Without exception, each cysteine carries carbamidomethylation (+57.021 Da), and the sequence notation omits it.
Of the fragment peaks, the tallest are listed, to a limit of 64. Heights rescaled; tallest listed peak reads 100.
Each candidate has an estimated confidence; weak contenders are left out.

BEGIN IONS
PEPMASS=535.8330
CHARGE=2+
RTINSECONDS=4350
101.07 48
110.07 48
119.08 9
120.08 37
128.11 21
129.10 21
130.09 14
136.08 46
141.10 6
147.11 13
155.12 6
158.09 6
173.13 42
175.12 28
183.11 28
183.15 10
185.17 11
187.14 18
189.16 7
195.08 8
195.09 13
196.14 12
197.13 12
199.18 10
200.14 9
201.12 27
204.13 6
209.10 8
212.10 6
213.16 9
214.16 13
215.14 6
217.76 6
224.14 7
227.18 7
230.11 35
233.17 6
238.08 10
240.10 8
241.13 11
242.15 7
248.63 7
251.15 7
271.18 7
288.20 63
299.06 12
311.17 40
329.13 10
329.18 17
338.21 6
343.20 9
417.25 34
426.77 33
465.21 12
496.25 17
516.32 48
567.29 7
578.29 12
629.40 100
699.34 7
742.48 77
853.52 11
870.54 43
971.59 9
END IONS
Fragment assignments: 175.12 [y1], 288.20 [y2], 417.25 [y3], 516.32 [y4], 629.40 [y5], 742.48 [y6], 870.54 [y7], 971.59 [y8], 201.12 [b2], 329.18 [b3], 158.09 [y1-NH3], 271.18 [y2-NH3], 853.52 [y7-NH3], 426.77 [y7-H2O²⁺], 183.11 [b2-H2O], 311.17 [b3-H2O], 173.13 [a2], 185.17 [internal-LV-CO], 199.18 [internal-IL-CO], 212.10 [internal-TQ-H2O], 213.16 [internal-LV], 214.16 [internal-QI-CO], 227.18 [internal-IL], 230.11 [internal-TQ], 242.15 [internal-QI], 343.20 [internal-TQI], 101.07 [Q immonium]
Ranking:
- VTQILVELR (99%)
Mods: none | Molecular formula: C48H87N13O14 | Calculated mass: 1069.6495 Da | Backbone bonds with an ion: 8 of 8 | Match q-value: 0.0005 | Protein match: Coiled-coil domain-containing protein 186 (CCDC186, Q7Z3E2) | Observed mass: 1069.651 Da

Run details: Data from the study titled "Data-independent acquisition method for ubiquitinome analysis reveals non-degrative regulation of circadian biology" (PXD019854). The specimen is from Homo sapiens. Sample conditions: strain: U2OS; material: cells; treatment: MG132 (proteasome inhibitor); dose: 10 µM; time: 4 h; medium: DMEM with 10% fetal bovine serum; extract: diGly (K-ε-GG) antibody enrichment; fraction: pool P1. Protease used: trypsin. Spectra were recorded on Q Exactive using HCD fragmentation.